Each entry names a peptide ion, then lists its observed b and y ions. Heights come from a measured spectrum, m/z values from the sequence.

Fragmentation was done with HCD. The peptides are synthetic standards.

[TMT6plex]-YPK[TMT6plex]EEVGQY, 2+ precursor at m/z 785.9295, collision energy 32
553.3184  100 b5 2+
695.3926  97 b8 2+
1178.6255  86 y8
393.2336  72 b1
602.8525  56 b6 2+
631.3633  47 b7 2+
488.7970  24 b4 2+
1105.6294  11 b5
1204.6978  5 b6
1261.7192  5 b7
589.8163  4 y8 2+
976.5868  4 b4
310.1397  3 y2
1081.5728  3 y7
182.0812  2 y1
367.1612  2 y3
490.2863  2 b2
847.5442  2 b3
466.2296  1 y4

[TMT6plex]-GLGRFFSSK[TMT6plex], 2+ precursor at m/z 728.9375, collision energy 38
376.2757  100 y1
844.4766  66 y5
697.4082  58 y4
613.3983  57 b4
400.2757  52 b2
463.3078  49 y2
287.1917  48 b1
1081.5992  26 b8
457.2972  13 b3
529.3032  12 y7 2+
1057.5992  12 y7
760.4667  11 b5
500.7925  9 y6 2+
1170.6832  8 y8
541.3032  7 b8 2+
907.5352  6 b6
585.8453  5 y8 2+

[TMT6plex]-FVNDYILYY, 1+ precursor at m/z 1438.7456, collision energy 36
705.3769  100 b4
868.4402  35 b5
377.2386  25 b1
981.5243  13 b6
476.3070  12 b2
590.3500  9 b3
1094.6084  3 b7

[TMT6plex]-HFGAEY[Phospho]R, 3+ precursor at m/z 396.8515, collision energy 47
367.2291  100 b1
175.1190  61 y1
418.1486  44 y2
184.1182  19 b1 2+
675.2498  13 y5
618.2283  10 y4
547.1912  9 y3
286.1631  5 b3 2+
571.3190  5 b3

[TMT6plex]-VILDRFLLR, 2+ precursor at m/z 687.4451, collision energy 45
175.1190  100 y1
329.2386  86 b1
442.3227  58 b2
670.4337  58 b4
548.3555  46 y4
555.4067  28 b3
413.7710  16 b5 2+
288.2030  13 y2
704.4566  13 y5
401.2871  8 y3
352.7319  6 y5 2+
1045.6517  6 y8
826.5348  5 b5
819.4835  3 y6
932.5676  3 y7
1086.6873  3 b7
543.8473  2 b7 2+
466.7874  1 y7 2+
973.6032  1 b6

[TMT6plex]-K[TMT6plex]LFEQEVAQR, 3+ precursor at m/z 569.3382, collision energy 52
175.1190  100 y1
294.2177  45 b1 2+
488.8152  40 b4 2+
350.7597  37 b2 2+
424.2939  26 b3 2+
473.2831  23 y4
374.2146  20 y3
552.8445  19 b5 2+
303.1775  15 y2
587.4281  15 b1
617.3658  7 b6 2+
730.3842  7 y6
602.3256  6 y5
700.5121  4 b2
859.4268  4 y7
976.6232  4 b4